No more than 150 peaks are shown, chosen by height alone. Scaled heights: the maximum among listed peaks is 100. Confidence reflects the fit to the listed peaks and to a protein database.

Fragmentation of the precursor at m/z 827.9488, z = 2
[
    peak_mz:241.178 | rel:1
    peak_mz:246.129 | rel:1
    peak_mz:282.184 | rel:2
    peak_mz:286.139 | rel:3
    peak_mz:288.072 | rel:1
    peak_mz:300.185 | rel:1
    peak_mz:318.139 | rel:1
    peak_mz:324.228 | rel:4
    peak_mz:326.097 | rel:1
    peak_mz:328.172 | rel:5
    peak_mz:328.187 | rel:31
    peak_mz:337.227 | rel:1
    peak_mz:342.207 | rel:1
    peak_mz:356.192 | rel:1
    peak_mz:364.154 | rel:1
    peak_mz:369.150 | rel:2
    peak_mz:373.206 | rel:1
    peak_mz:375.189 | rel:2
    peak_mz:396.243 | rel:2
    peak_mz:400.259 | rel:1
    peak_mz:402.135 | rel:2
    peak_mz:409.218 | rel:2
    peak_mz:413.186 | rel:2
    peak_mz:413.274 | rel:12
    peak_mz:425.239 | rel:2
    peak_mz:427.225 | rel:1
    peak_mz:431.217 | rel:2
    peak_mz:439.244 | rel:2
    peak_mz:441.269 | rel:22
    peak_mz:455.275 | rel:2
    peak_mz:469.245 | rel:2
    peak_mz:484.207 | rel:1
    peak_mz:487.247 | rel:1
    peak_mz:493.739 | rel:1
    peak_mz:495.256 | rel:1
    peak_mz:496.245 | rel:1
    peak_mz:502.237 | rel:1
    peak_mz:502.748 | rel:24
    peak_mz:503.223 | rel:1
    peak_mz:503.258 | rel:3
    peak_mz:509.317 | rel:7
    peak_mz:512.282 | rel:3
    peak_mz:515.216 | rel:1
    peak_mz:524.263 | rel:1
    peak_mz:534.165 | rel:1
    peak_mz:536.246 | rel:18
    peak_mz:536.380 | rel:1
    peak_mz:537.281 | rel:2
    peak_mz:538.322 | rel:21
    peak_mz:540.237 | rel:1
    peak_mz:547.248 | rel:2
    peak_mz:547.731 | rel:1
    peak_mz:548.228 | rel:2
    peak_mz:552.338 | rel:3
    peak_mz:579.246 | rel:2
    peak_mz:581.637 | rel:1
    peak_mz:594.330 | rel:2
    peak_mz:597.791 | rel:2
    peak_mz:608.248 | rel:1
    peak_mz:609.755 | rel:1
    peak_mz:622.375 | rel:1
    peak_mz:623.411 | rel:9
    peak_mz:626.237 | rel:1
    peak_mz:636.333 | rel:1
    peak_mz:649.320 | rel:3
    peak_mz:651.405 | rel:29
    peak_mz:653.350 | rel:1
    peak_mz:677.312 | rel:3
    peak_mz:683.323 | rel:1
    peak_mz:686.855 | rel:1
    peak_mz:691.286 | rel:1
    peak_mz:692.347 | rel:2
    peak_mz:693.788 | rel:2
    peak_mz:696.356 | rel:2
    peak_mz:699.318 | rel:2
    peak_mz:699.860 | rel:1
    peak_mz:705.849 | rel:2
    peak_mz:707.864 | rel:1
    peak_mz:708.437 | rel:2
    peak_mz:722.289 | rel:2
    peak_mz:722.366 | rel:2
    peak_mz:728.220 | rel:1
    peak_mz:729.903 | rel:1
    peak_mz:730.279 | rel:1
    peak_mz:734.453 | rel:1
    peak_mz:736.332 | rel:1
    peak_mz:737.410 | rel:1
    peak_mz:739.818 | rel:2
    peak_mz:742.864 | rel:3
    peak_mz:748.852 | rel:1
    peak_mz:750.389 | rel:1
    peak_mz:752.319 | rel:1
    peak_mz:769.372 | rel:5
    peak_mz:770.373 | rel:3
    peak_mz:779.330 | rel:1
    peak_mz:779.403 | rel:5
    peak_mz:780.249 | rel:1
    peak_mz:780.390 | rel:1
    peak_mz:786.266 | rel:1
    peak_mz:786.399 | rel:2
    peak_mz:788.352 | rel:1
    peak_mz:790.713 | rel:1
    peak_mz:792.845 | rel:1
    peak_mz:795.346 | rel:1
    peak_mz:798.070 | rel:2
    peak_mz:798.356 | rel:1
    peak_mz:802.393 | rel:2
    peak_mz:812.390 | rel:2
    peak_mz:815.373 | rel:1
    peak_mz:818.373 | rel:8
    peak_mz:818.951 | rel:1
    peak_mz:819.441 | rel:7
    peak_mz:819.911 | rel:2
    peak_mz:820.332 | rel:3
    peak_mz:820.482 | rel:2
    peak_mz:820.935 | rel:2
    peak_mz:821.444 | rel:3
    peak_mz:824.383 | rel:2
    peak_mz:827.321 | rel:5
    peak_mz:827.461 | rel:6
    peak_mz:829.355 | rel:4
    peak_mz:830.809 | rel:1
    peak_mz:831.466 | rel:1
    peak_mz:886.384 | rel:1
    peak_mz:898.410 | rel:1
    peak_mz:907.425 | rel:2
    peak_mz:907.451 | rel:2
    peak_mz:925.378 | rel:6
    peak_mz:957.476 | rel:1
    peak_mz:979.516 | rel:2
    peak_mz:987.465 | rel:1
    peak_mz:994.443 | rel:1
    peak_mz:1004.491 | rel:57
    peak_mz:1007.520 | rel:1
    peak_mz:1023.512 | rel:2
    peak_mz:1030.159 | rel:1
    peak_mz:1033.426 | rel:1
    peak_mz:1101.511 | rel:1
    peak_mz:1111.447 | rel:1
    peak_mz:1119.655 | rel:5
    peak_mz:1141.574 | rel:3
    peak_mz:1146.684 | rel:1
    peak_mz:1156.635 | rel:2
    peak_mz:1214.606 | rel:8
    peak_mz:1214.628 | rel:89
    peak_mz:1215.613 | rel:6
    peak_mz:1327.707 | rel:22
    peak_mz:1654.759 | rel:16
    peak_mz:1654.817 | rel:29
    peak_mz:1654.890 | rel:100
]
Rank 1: LDVLPIPTNRPC[Trioxidation]IR
How sure: strong, 85%
PTMs: trioxidation on C12 | Molecular formula: C71H123N21O22S | Backbone bonds with an ion: 6 of 13 | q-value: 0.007 | Source protein: Protein translocase subunit SecA (secA, B2UPV6) | Position in protein: 580-593 | Species: Akkermansia muciniphila | Neutral mass: 1653.883 Da | Order not fixed by the main ion series: L1-V3, P7-N9, P11-R14
Annotated peaks: 1654.890: prec, 1214.628: y10, 1004.491: y8, 328.187: b3, 651.405: b6, 502.748: y8²⁺, 441.269: b4, 1327.707: y11, 538.322: b5, 536.246: y4, 413.274: a4, 623.411: a6, 819.441: prec-NH3²⁺, 1119.655: b10, 324.228: int LPI, 425.239: int DVLP, 692.347: y5, 818.951: prec-H2O²⁺, 987.465: y8-NH3, 493.739: y8-H2O²⁺

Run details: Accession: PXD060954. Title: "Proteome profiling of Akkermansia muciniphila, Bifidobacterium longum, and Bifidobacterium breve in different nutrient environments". The sample derives from Akkermansia muciniphila ATCC BAA-835. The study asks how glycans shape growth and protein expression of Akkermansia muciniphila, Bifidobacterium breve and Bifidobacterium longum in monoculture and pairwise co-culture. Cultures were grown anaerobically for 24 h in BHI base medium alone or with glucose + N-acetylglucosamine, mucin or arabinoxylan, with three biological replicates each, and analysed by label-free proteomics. Recorded for this sample: strain: ATCC BAA-835; treatment: monoculture; medium: BHI base medium; material: cell pellet; time: 24 h. The protein sample was treated with trypsin for digestion. MS used: timsTOF Pro.